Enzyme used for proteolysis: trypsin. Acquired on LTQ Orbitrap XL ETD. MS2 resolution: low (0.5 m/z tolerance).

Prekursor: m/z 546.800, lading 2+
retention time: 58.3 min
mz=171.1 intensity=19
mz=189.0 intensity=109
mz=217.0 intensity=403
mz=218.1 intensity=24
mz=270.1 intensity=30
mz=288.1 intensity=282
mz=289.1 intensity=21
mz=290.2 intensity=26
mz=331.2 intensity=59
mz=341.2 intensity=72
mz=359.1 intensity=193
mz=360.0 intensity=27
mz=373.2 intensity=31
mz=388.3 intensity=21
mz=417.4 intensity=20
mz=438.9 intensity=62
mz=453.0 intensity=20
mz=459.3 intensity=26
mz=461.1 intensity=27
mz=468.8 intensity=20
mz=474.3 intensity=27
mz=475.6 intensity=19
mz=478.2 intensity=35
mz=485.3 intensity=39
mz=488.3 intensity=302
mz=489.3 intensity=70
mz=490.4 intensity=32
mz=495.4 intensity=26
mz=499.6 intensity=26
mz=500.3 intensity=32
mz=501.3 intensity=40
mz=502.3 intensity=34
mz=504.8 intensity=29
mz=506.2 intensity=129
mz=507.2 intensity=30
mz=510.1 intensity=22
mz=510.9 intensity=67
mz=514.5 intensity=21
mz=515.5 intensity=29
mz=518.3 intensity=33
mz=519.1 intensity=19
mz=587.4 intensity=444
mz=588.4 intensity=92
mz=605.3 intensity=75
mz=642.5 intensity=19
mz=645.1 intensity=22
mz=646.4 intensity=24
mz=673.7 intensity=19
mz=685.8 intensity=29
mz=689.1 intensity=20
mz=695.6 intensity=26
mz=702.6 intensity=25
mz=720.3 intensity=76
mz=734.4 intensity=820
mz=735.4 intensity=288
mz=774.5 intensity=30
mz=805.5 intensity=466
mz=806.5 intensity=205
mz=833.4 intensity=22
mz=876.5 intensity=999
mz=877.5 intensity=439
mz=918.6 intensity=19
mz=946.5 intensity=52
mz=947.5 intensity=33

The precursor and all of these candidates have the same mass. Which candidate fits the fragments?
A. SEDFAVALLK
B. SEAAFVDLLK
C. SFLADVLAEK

Chosen: B (SEAAFVDLLK). For the b and y ions, the match counts are 7 for A, 15 for B and 2 for C.

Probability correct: 0.99
Matched peaks:
189.0 → a2
217.0 → b2
270.1 → b3-18
288.1 → b3
331.2 → a4
341.2 → b4-18
359.1 → b4
360.0 → b4 13C
373.2 → y3
478.2 → a5
488.3 → y4
489.3 → y4 13C
506.2 → b5
507.2 → b5 13C
587.4 → y5
588.4 → y5 13C
605.3 → b6
720.3 → b7
734.4 → y6
735.4 → y6 13C
805.5 → y7
806.5 → y7 13C
833.4 → b8
876.5 → y8
877.5 → y8 13C
946.5 → b9
947.5 → b9 13C